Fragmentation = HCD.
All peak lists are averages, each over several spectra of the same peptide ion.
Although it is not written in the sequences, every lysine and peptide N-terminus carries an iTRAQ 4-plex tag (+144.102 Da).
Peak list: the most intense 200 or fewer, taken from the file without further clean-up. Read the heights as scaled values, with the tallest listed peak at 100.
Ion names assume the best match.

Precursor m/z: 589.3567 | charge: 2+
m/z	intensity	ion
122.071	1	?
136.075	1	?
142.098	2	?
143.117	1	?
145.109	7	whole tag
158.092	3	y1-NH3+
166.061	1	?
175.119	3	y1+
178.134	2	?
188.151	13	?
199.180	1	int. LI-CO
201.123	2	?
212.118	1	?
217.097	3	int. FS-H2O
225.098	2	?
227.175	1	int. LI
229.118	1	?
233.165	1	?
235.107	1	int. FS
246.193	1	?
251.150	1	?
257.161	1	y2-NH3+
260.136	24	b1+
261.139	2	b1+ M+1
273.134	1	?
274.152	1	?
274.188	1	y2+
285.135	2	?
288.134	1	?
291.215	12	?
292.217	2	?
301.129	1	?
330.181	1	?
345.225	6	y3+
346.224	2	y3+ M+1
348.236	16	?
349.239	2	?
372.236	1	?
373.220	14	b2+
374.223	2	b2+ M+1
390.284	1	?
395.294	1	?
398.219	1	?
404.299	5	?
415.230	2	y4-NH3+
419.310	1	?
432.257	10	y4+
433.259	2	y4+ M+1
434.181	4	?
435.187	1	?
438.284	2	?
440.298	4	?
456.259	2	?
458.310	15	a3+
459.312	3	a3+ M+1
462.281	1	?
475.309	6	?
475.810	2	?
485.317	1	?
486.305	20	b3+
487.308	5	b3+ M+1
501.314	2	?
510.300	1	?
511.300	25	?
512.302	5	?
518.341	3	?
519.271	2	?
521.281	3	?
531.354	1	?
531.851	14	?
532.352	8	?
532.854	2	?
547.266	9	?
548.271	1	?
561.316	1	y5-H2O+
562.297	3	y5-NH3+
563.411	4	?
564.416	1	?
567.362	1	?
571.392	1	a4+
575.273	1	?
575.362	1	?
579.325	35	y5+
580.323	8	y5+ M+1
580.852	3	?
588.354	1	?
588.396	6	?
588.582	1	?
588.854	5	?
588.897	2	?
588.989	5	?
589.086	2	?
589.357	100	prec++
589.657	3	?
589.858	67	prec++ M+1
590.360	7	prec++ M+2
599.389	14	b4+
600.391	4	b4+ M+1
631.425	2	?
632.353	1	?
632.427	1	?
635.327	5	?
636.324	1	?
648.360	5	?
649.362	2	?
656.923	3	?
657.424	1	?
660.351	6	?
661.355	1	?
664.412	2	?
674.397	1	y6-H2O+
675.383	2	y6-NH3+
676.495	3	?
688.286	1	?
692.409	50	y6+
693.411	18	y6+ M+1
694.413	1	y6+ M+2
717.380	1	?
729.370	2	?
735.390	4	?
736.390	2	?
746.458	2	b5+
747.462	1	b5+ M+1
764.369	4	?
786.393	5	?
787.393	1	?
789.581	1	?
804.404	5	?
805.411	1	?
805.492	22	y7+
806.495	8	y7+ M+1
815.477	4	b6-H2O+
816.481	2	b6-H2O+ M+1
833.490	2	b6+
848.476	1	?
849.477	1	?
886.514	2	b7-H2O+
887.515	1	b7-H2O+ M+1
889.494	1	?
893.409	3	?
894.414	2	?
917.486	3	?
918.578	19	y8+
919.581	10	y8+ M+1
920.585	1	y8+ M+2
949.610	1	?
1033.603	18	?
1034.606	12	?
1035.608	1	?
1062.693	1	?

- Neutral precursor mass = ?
  Evaluating 2 × (m/z − 1.00728) gives 1176.699 Da.

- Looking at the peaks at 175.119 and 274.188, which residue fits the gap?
  Between the peaks lies a gap of 99.069, matching valine (V), for which the residue mass is 99.068.

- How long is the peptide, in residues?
  9 residues.

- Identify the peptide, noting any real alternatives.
  DLILFSAVR [secure]

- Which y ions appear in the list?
  y1, y2, y3, y4, y5, y6, y7 and y8.